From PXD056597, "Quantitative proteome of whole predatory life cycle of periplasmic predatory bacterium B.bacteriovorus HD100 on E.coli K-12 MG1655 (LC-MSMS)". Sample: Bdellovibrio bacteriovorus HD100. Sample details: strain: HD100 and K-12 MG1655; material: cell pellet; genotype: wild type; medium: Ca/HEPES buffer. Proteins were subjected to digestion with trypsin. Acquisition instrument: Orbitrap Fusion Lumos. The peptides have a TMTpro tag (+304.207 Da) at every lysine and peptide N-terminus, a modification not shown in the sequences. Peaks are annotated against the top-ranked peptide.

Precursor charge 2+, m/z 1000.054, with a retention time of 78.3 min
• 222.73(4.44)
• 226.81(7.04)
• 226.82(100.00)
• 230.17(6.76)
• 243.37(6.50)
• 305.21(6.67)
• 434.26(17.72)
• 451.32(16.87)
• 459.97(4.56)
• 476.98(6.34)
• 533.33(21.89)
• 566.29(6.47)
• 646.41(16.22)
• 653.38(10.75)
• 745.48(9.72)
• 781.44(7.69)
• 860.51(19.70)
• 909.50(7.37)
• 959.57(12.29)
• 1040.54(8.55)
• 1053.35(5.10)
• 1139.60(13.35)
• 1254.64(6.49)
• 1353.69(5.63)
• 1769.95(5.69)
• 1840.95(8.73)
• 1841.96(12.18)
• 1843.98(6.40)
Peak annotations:
451.32,y1 +K
653.38,y3 +SD
781.44,y5 +GA
909.50,y6 +Q
1040.54,y7 +M
1139.60,y8 +V
1254.64,y9 +D
1353.69,y10 +V
434.26,b1 +E
533.33,b2 +V
646.41,b3 +I
745.48,b4 +V
860.51,b5 +D
959.57,b6 +V
305.21,tag ion
Candidate: EVIVDVMQGASDK (0.99)
Modifications: only the fixed ones | Molecular formula: C74[13C]14H149N17[15N]4O28S | Matched intensity: 50% | Bonds covered: 10 of 12 | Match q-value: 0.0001 | Protein: Selenide, water dikinase (selD, Q6MK42) | Location: 116-128 | Organism: Bdellovibrio bacteriovorus | Observed mass: 1998.093 Da | Order taken from the database: G9-A10, S11-D12